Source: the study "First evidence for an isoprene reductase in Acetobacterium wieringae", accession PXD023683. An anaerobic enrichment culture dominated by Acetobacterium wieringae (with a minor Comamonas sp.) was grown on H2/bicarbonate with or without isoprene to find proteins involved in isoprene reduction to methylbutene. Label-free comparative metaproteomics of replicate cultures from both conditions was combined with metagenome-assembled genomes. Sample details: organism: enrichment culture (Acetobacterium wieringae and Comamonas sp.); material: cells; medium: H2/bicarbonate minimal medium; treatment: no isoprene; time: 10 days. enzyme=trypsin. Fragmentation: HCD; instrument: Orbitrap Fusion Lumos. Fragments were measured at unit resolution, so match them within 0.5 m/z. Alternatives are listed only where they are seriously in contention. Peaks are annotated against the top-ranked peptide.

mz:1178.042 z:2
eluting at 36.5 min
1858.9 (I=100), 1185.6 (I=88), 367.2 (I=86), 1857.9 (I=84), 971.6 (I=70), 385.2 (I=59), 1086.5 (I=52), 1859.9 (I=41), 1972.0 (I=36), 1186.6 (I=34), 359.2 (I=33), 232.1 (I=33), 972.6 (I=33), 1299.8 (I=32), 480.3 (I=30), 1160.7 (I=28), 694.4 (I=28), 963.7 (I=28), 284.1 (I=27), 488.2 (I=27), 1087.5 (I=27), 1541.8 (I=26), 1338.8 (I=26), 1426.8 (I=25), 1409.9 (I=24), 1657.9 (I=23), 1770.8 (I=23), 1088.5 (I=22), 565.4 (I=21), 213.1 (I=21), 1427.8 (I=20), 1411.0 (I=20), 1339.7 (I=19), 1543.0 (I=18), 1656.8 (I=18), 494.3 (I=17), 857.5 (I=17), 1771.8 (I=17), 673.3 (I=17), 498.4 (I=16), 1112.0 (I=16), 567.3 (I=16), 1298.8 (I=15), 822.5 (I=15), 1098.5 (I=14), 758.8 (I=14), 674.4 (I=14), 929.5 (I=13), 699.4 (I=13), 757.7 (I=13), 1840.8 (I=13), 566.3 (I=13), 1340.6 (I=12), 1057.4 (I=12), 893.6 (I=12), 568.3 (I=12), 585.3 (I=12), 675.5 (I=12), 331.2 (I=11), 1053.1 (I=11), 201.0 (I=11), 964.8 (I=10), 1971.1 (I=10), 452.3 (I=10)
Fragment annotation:
213.1	b2
232.1	y2
284.1	b3
331.2	y3
367.2	b4-H2O
385.2	b4
480.3	b5-H2O
494.3	y4
498.4	b5
565.4	y5
567.3	b6-H2O
585.3	b6
694.4	y6
699.4	b7
857.5	y7
929.5	b9 or y16²⁺
971.6	y8
972.6	y8 isotope
1057.4	b10
1086.5	y9
1087.5	y9 isotope
1185.6	y10
1186.6	y10 isotope
1298.8	y11
1426.8	y12
1427.8	y12 isotope
1541.8	y13
1543.0	y13 isotope
1656.8	y14
1770.8	y15
1771.8	y15 isotope
1840.8	y16-NH3
1857.9	y16
1858.9	y16 isotope
1971.1	y17
Best hit: DPATISNDDQIVDNYEAYVGR (near certain, 99%)
Modifications: none
Cleavages seen: 18 of 20
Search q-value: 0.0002
Observed mass: 2354.069 Da
Order taken from the database: D1-P2, G20-R21